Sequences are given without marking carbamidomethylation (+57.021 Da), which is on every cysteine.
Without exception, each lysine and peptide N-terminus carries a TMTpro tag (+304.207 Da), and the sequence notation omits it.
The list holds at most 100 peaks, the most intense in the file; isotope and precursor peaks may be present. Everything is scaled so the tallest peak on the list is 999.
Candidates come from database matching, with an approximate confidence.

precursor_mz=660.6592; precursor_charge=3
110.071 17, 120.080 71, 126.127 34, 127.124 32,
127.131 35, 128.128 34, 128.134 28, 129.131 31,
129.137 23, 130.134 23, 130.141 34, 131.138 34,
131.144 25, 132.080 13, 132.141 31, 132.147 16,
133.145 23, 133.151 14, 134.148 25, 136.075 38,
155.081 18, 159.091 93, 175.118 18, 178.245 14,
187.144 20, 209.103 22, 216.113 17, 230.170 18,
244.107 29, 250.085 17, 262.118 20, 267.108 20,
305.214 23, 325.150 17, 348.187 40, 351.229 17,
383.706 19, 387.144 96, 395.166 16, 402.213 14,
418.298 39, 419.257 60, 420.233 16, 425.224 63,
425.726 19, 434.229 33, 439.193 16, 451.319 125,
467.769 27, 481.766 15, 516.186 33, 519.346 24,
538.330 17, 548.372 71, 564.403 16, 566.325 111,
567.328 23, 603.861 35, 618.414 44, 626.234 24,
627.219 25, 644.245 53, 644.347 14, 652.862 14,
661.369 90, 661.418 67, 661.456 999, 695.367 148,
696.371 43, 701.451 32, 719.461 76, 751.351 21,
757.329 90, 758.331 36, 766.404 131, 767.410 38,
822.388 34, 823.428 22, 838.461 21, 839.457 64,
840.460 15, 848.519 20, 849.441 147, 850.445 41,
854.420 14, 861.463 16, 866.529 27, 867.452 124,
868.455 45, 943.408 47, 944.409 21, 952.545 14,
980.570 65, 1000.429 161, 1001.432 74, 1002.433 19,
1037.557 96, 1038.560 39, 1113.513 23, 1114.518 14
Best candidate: NFEATLGWLQEHAC [99%]
Bond coverage: 12 of 13
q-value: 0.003
Protein match: Leucine--tRNA ligase, cytoplasmic (LARS1, Q9P2J5)
Residues: 560-573
Species: Homo sapiens
Observed mass: 1978.956 Da
Termini: one end was not made by the enzyme
Peak identities: 1000.43 = y8 | 695.37 = b3 | 849.44 = b5-H2O | 766.40 = b4 | 867.45 = b5 | 566.33 = b2 | 387.14 = y3 | 1037.56 = b7 | 159.09 = imm(W) | 757.33 = y6 | 1001.43 = y8 M+1 | 120.08 = imm(F) | 839.46 = a5 | 419.26 = b1 | 644.25 = y5 | 943.41 = y7 | 868.46 = b5 M+1 | 696.37 = b3 M+1 | 850.45 = b5-H2O M+1 | 1038.56 = b7 M+1 | 767.41 = b4 M+1 | 758.33 = y6 M+1 | 127.13 = reporter ion | 128.13 = reporter ion | 131.14 = reporter ion | 126.13 = reporter ion | 130.14 = reporter ion | 516.19 = y4 | 127.12 = reporter ion | 132.14 = reporter ion | 129.13 = reporter ion | 244.11 = internal GW | 128.13 = reporter ion | 627.22 = y5-NH3 | 131.14 = reporter ion | 134.15 = reporter ion | 626.23 = y5-H2O | 567.33 = b2 M+1 | 129.14 = reporter ion | 130.13 = reporter ion | 133.15 = reporter ion | 1113.51 = y9 | 305.21 = whole tag | 209.10 = internal HA | 944.41 = y7 M+1 | 267.11 = internal EH | 1002.43 = y8 M+2 | 110.07 = imm(H) | 216.11 = internal GW-CO | 250.09 = y2 | 538.33 = a2 | 395.17 = internal QEH | 132.15 = reporter ion | 840.46 = a5 M+1 | 133.15 = reporter ion | 1114.52 = y9 M+1

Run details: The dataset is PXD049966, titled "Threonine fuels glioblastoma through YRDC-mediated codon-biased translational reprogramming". This sample is of Homo sapiens origin. Proteolysis was carried out with trypsin. MS instrument: Orbitrap Fusion Lumos | fragmentation: HCD.